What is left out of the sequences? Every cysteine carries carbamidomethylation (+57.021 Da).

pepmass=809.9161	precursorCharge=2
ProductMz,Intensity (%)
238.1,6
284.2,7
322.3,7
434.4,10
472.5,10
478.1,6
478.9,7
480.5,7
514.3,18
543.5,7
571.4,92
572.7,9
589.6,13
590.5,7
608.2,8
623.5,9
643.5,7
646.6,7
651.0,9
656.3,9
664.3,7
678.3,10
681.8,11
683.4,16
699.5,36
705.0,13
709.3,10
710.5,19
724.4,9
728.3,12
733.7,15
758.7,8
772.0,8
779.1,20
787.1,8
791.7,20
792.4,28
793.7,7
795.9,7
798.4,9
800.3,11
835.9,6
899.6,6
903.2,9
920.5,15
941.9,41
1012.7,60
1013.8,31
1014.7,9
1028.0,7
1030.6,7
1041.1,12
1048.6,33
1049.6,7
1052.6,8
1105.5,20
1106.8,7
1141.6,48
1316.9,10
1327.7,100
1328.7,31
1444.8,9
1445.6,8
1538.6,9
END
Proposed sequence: YKWEAEIQGPLER, confident
Elemental formula: C74H111N19O22
Precursor error: +1.6 ppm
Matched intensity: 51%
Measured neutral mass: 1617.818 Da
Fragment ions:
514.3 → y4
571.4 → y5
664.3 → y11^2
678.3 → b5
699.5 → y6
920.5 → b7
1012.7 → y9
1013.8 → y9 M+1
1030.6 → b8-18
1048.6 → b8
1049.6 → b8 M+1
1105.5 → b9
1141.6 → y10
1327.7 → y11
1328.7 → y11 M+1
1444.8 → b12

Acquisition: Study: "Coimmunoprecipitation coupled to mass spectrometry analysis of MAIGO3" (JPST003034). Sample origin: Arabidopsis thaliana. Protein cleavage by trypsin. The instrument in this experiment was LTQ Orbitrap. Fragment masses are of low resolution, good to about 0.5 m/z.